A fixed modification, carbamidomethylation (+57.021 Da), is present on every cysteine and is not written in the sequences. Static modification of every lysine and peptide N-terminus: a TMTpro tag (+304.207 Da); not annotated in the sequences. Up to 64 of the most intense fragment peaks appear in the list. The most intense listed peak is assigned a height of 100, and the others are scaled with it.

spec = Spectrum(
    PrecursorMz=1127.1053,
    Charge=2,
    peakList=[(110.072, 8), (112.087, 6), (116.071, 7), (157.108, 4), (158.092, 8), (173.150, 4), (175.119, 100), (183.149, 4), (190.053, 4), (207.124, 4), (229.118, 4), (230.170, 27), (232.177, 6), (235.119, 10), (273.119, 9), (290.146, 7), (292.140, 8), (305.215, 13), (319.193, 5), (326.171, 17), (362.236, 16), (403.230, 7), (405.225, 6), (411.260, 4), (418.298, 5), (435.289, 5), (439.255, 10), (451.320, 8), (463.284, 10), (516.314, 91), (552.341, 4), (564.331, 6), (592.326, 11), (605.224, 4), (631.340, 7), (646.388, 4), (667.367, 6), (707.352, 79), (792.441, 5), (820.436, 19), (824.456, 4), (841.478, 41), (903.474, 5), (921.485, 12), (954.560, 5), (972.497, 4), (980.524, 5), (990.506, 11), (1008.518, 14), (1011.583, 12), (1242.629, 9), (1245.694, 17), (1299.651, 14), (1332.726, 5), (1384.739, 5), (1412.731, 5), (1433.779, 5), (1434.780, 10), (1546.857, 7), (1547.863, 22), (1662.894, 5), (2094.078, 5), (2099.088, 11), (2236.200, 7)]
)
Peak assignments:
175.119  y1
290.146  y2
403.230  y3
516.314  y4
631.340  y5
841.478  y7
954.560  y8
1011.583  y9
1245.694  y11
1332.726  y12
1433.779  y13
1546.857  y14
362.236  b1
463.284  b2
592.326  b3
707.352  b4
820.436  b5
921.485  b6
1008.518  b7
1242.629  b9
1299.651  b10
1412.731  b11
157.108  y1-H2O
158.092  y1-NH3
273.119  y2-NH3
824.456  y7-NH3
903.474  b6-H2O
990.506  b7-H2O
435.289  a2
564.331  a3
792.441  a5
980.524  a7
1384.739  a11
207.124  int. PH-CO
229.118  int. DI
235.119  int. PH
292.140  int. PHG
326.171  int. PLD
405.225  int. PHGI
439.255  int. IPLD
552.341  int. PLDLL
667.367  int. PLDLLD
110.072  immonium H
112.087  immonium R-NH3
305.215  whole tag
Best candidate: GTEDITSPHGIPLDLLDR (prob. 0.99)
PTMs: only the fixed ones
Chemical formula: C92[13C]7H162N24[15N]2O33
Share of listed intensity explained: 82%
Protein: RuvB-like 1 (RUVBL1, Q9Y265)
Location: 340-357
Precursor neutral mass: 2252.196 Da

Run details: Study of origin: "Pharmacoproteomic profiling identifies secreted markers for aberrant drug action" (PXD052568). Material from Homo sapiens was analysed. The study profiled the effects of 46 drugs and 8 tool compounds with different levels of liver-injury concern on the secretome of HepaRG hepatocyte-like cells, using TMT-based proteomics. Intracellular thermal proteome profiling was used to link dysregulated mechanisms to extracellular markers. Digestion: trypsin.